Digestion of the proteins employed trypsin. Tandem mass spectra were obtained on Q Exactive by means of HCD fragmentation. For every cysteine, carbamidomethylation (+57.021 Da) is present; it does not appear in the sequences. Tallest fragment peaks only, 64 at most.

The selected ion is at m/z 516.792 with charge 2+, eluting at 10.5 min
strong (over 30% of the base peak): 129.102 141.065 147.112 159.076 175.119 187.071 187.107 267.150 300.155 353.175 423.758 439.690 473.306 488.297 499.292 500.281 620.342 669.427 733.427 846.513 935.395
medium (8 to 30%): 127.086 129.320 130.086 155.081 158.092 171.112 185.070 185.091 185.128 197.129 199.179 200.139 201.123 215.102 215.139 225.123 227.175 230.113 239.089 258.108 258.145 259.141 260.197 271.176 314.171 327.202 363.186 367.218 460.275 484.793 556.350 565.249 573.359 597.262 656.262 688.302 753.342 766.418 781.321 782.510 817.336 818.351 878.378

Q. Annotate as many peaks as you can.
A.
ion	m/z
y1	147.112
y4	473.306
y5	620.342
y6	733.427
y6++	367.218
y7	846.513
y7++	423.758
b2	187.071
b3	300.155
y1-H2O	129.102
y1-NH3	130.086
y6-CH4SO	669.427
y7-CH4SO	782.510
a2	159.076
precursor-CH4SO++	484.793
internal PTK	327.202

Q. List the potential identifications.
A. GEIIM(+15.99)PTKK, 99%

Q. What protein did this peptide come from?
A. Large ribosomal subunit protein bL31c (RPL31, Q9FWS4), residues 127 to 135.

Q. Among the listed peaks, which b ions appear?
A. b2 and b3.